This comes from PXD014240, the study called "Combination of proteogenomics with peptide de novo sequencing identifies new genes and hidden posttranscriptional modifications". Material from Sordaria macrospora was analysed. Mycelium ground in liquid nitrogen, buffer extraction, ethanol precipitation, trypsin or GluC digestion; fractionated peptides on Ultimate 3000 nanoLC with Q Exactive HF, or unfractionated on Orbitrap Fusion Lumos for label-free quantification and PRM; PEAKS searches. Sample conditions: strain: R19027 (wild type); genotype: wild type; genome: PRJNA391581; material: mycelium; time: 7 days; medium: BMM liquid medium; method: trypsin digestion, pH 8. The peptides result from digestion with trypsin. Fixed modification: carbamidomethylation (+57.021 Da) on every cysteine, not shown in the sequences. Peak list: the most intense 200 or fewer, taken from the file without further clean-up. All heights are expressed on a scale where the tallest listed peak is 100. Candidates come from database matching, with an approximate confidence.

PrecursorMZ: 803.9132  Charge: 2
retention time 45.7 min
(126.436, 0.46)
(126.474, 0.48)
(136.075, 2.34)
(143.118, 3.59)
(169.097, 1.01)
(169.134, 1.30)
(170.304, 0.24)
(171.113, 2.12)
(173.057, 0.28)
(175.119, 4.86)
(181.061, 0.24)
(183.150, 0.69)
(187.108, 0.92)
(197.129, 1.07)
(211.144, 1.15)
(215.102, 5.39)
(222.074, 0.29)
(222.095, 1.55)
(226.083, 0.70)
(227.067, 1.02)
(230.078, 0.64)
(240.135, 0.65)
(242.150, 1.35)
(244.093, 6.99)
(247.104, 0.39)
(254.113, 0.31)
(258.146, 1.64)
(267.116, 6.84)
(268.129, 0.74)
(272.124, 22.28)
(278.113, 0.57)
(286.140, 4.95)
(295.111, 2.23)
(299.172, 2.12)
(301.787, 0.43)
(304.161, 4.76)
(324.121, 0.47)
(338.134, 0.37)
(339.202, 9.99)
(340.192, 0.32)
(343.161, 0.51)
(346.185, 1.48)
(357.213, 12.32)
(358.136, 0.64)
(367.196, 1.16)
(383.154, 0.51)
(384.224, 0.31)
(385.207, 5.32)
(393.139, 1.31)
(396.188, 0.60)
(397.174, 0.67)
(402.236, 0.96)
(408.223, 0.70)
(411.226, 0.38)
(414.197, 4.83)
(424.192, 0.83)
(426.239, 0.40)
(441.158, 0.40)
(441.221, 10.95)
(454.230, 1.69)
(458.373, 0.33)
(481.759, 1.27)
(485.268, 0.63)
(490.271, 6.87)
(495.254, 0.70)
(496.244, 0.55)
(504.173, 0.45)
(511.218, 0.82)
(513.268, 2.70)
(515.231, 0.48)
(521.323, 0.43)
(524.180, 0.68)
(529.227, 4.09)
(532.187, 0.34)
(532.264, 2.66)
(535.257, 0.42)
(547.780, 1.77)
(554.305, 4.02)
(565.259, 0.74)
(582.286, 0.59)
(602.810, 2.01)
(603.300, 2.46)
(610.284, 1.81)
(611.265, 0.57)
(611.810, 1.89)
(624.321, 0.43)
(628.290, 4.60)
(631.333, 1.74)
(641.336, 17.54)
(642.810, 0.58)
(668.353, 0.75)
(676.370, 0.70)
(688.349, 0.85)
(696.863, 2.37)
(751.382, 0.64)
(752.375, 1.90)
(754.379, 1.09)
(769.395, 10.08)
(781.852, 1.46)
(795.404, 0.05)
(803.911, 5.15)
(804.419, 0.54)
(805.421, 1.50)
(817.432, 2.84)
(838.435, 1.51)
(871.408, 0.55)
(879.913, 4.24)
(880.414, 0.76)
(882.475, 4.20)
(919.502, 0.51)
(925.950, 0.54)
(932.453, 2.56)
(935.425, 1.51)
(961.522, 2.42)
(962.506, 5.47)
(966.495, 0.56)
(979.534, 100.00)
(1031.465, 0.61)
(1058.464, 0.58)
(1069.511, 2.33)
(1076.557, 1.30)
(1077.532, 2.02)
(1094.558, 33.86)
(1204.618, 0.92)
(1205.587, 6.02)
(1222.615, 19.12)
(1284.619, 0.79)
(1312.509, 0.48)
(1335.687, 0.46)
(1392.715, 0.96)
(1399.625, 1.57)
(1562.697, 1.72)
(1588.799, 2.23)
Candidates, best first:
1. VDGLQDPLQSIHER: 99%
Modified residues: none
Mass error: +0.5 ppm
Observed mass: 1605.812 Da
Order taken from the database: none
Identified fragments: y1 +R at 175.119, y2 +E at 304.161, y3 +H at 441.221, y4 +I at 554.305, y5 +S at 641.336, y6 +Q at 769.395, y7 +L at 882.475, y8 +P at 979.534, y8++ at 490.271, y9 +D at 1094.558, y9++ at 547.780, y10 +Q at 1222.615, y10++ at 611.810, y11 +L at 1335.687, y11++ at 668.353, y12 +G at 1392.715, y12++ at 696.863, y13++ +D at 754.379, b2 +VD at 215.102, b3 +G at 272.124, b4 +L at 385.207, b5 +Q at 513.268, b6 +D at 628.290, b8 +PL at 838.435, b9 +Q at 966.495, y3-NH3 at 424.192, y6-H2O at 751.382, y6-NH3 at 752.375, y8-H2O at 961.522, y8-NH3 at 962.506, y8-NH3++ at 481.759, y9-H2O at 1076.557, y9-NH3 at 1077.532, y10-H2O at 1204.618, y10-NH3 at 1205.587, y10-H2O++ at 602.810, y10-NH3++ at 603.300, y12-NH3++ at 688.349, b3-H2O at 254.113, b4-H2O at 367.196, b5-H2O at 495.254, b5-NH3 at 496.244, b6-H2O at 610.284, b6-NH3 at 611.265, a2 at 187.108, a4 at 357.213, a5 at 485.268, prec-NH3++ at 795.404, prec++ at 803.911, internal GL-CO at 143.118, internal GL at 171.113, internal DG at 173.057, internal PL-CO at 183.150, internal PL at 211.144, internal LQ at 242.150, internal QD at 244.093, internal DGL at 286.140, internal GLQ at 299.172, internal PLQ at 339.202, internal DGLQ at 414.197, internal LQDP at 454.230, prec++ isotope at 804.419
Likely also present: MYNDQPVYDNTHDSVVWGNR (3+), giving b2 at 295.111, y3 at 346.185, b4 at 524.180, y4 at 532.264, y5 at 631.333, y7 at 817.432, y8 at 932.453, y9 at 1069.511, y12 at 1399.625, y13 at 1562.697